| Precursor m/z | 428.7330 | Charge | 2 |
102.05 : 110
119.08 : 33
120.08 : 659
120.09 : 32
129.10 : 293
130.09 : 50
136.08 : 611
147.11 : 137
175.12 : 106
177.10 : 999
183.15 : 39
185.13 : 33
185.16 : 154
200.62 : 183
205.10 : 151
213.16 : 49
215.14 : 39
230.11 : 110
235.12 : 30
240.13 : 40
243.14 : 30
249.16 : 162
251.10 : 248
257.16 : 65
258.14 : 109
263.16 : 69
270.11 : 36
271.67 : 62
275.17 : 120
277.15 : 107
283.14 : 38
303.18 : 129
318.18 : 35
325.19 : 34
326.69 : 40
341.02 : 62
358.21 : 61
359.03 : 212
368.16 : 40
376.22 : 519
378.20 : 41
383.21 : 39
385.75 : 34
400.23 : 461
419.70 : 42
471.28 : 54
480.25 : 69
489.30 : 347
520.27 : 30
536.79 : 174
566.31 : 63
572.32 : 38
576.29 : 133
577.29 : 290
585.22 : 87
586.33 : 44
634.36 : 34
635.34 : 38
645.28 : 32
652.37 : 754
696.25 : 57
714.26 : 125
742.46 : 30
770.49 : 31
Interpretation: GFYITQK (prob. 0.99)
PTMs: none; Error: +2.8 ppm; Protein match: Uncharacterized protein (Celly_3105, F0RDW7); Protein positions: 99-105; Organism: Cellulophaga lytica; Measured neutral mass: 855.451 Da
Fragment annotation: 120.08 [imm. F] | 129.10 [y1-H2O+] | 130.09 [y1-NH3+] | 136.08 [imm. Y] | 147.11 [y1+] | 177.10 [a2+] | 205.10 [b2+] | 215.14 [int IT] | 230.11 [int TQ] | 249.16 [int YI-CO] | 257.16 [y2-H2O+] | 258.14 [y2-NH3+] | 275.17 [y2+] | 277.15 [int YI] | 326.69 [y5++] | 358.21 [y3-H2O+] | 368.16 [b3+] | 376.22 [y3+] | 378.20 [int YIT] | 489.30 [y4+] | 634.36 [y5-H2O+] | 635.34 [y5-NH3+] | 652.37 [y5+]

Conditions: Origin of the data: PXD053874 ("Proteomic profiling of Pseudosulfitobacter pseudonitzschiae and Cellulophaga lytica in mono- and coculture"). Organisms in this study: Cellulophaga lytica and Pseudosulfitobacter pseudonitzschiae. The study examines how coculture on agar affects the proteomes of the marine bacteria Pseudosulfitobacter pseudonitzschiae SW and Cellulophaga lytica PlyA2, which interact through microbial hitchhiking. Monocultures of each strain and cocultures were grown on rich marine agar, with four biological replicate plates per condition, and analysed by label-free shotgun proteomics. Experimental condition: material: cells from agar colonies; medium: RMAR agar (1.2% agar). The peptides come from proteins digested with trypsin. Mass spectrometer: Orbitrap Exploris 480. Fragmentation method: HCD.